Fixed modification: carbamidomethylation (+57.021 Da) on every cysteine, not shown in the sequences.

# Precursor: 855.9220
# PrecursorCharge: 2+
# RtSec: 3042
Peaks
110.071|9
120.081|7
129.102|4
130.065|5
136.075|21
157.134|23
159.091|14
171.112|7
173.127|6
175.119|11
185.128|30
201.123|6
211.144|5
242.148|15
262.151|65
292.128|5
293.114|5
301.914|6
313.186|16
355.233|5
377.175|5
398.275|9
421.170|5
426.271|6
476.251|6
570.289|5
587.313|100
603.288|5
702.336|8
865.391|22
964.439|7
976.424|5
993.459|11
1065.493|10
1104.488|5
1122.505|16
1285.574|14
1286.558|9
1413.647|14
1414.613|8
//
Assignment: ALLGAYEQYDPLDSR
Probability: 0.99
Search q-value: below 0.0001
Precursor neutral mass: 1709.829 Da
Interpreted peaks:
- immonium Y, 136.075
- a2, 157.134
- int(LG), 171.112
- y1, 175.119
- b2, 185.128
- int(PL), 211.144
- int(LGA), 242.148
- y2, 262.151
- int(QY), 292.128
- int(YE), 293.114
- b4, 355.233
- y3, 377.175
- a5, 398.275
- int(YEQ), 421.170
- b5, 426.271
- y5-NH3, 570.289
- y5, 587.313
- y6, 702.336
- y8, 993.459
- y9-H2O, 1104.488
- y9, 1122.505
- y10, 1285.574

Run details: Protease for the digest: trypsin. For these measurements the instrument was Q Exactive and fragmentation was done by HCD.